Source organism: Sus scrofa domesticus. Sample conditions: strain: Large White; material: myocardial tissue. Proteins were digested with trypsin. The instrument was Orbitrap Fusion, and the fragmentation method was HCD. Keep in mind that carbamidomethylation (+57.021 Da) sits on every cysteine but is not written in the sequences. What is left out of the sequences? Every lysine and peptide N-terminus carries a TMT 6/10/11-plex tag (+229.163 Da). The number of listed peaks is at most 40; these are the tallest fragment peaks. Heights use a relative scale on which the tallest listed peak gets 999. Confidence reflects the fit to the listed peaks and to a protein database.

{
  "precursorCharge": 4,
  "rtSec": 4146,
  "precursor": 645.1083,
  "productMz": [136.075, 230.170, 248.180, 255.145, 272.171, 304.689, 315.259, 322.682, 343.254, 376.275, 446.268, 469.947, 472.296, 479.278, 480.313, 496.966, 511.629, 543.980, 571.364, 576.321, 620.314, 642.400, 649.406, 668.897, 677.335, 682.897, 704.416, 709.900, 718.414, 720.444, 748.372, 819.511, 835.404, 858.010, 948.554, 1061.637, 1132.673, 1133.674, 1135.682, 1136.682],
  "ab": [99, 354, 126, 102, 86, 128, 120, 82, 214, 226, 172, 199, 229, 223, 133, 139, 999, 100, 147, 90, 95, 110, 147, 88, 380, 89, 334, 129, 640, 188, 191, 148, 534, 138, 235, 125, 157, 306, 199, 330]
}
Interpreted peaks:
136.075 imm. Y
230.170 cleaved tag
255.145 y2-NH3
272.171 y2
322.682 b3²⁺
479.278 b11³⁺
511.629 b12³⁺
543.980 b13³⁺
576.321 b8-NH3²⁺
620.314 y5
677.335 y6
682.897 b10²⁺
709.900 b11-NH3²⁺
718.414 b11²⁺
748.372 y7
835.404 y8
Best match: REEAPSLRPVAPPISAGGYQPR
How sure: 0.90
Mods: only the fixed ones | Theoretical neutral mass: 2576.4026 Da | Error: +0.6 ppm | Intensity explained: 49% | Backbone bonds with an ion: 10 of 21 | Neutral mass: 2576.404 Da | Stretches of unproven order: R1-E3, A4-V10, G18-Q20, P21-R22